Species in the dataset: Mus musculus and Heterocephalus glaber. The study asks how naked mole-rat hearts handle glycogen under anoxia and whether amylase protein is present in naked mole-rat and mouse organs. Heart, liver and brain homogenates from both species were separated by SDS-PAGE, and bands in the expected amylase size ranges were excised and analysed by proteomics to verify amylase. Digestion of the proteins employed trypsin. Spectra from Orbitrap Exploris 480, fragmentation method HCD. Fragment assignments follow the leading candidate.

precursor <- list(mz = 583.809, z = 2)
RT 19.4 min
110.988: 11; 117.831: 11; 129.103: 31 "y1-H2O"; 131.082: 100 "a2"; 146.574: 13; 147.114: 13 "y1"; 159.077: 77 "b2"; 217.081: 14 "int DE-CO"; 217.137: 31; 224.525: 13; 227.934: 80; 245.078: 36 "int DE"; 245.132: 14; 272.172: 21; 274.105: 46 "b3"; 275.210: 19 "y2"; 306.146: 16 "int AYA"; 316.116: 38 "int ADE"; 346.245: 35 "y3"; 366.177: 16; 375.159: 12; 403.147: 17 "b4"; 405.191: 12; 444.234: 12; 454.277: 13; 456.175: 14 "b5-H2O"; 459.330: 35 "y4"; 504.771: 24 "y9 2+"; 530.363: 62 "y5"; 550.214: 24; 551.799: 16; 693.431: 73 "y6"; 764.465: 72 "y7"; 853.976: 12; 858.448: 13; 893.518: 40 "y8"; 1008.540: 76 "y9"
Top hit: SADEAYAIAKK, secure, 99%
Modified residues: none; Chemical formula: C51H83N13O18; Calculated monoisotopic mass: 1165.5979 Da; Matched intensity: 72%; Bonds covered: 9 of 10; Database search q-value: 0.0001; Observed mass: 1165.603 Da; Residues whose order the peaks leave open: S1-A2